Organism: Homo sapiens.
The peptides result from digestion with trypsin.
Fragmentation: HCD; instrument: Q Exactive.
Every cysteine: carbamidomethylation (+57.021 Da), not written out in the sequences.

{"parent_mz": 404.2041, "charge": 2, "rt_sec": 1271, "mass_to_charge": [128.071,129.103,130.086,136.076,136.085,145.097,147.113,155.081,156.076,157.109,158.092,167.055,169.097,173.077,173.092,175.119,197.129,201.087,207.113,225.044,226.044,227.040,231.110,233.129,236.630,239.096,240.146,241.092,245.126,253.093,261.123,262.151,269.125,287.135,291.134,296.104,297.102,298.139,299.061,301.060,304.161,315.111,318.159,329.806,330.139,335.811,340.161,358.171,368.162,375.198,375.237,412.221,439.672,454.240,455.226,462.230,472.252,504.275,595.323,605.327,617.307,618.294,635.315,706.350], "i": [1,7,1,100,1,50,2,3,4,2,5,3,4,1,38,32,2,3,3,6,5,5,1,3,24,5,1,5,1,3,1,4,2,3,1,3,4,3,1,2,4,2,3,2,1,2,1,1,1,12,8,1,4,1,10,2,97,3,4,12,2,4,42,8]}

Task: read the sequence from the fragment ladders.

At charge 2+, a precursor m/z of 404.2041 gives a neutral mass of 806.394 Da.

From a start of water plus a proton (19.018), the y ions read from the C-terminal end:
y1 175.119: +156.101 = R
y2 304.161: +129.042 = E
y3 375.198: +71.037 = A
y4 472.252: +97.054 = P
y5 635.315: +163.063 = Y
y6 706.350: +71.035 = A
Final y -> MH+: 101.05 = T

The spectrum matches TAYPAER, whose calculated mass is 806.392 Da.

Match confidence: 0.99
Matched peaks: 136.076 is immonium Y | 145.097 is a2 | 155.081 is b2-H2O | 157.109 is y1-H2O | 158.092 is y1-NH3 | 169.097 is PA internal | 173.092 is b2 | 175.119 is y1 | 201.087 is AE internal | 233.129 is YP-CO internal | 236.630 is y4^2 | 261.123 is YP internal | 287.135 is y2-NH3 | 298.139 is PAE internal | 304.161 is y2 | 318.159 is y5^2 | 358.171 is y3-NH3 | 375.198 is y3 | 454.240 is y4-H2O | 455.226 is y4-NH3 | 472.252 is y4 | 617.307 is y5-H2O | 618.294 is y5-NH3 | 635.315 is y5 | 706.350 is y6